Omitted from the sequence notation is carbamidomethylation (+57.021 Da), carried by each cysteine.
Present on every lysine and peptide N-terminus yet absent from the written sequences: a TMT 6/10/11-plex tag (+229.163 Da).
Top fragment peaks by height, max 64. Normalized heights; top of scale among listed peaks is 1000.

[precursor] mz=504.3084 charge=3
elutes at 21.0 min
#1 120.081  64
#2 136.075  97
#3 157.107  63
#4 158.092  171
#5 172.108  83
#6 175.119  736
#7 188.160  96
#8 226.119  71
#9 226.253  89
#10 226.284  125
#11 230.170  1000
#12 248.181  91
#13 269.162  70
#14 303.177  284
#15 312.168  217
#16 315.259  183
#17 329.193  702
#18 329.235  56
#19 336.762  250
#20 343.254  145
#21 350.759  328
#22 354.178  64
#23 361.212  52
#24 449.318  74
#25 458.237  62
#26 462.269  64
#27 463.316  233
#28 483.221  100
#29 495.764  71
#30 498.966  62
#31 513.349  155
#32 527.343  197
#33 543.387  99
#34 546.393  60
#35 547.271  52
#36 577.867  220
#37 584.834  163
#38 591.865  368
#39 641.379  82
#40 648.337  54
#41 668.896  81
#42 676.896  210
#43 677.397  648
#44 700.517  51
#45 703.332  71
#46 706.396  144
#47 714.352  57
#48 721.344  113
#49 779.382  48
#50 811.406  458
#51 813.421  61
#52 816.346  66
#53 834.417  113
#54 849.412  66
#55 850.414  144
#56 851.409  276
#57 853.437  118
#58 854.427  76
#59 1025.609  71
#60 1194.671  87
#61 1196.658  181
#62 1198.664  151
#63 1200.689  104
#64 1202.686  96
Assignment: LKPQQEPGR
Probability: 99%
Next best: none found
PTMs: only the fixed ones
Calculated mass: 1509.9033 Da
Precursor error: +0.0 ppm
Bond coverage: 7 of 8
Source protein: Cytosolic carboxypeptidase 1 (AGTPBP1, Q9UPW5)
Protein positions: 406-414
Precursor neutral mass: 1509.903 Da
Residues whose order the peaks leave open: P7-G8
Peak labels: 230.170: intact tag, 175.119: y1, 329.193: y3, 811.406: y7, 591.865: b6²⁺, 350.759: b2²⁺, 463.316: b4²⁺, 312.168: y3-NH3, 527.343: b5²⁺, 315.259: a1, 158.092: y1-NH3, 584.834: y8²⁺, 343.254: b1, 483.221: int PQQE, 668.896: b8²⁺, 354.178: int PQQ, 157.107: y1-H2O, 458.237: y4, 714.352: y6, 700.517: b2

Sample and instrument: Organism of origin: Homo sapiens. Recorded for this sample: strain: SaOS-2; material: osteosarcoma cells; tmt mix: MST4 overexpression and empty vector control, three replicates each. Enzymatic digestion was performed using trypsin. Recorded with HCD fragmentation (instrument: Orbitrap Fusion).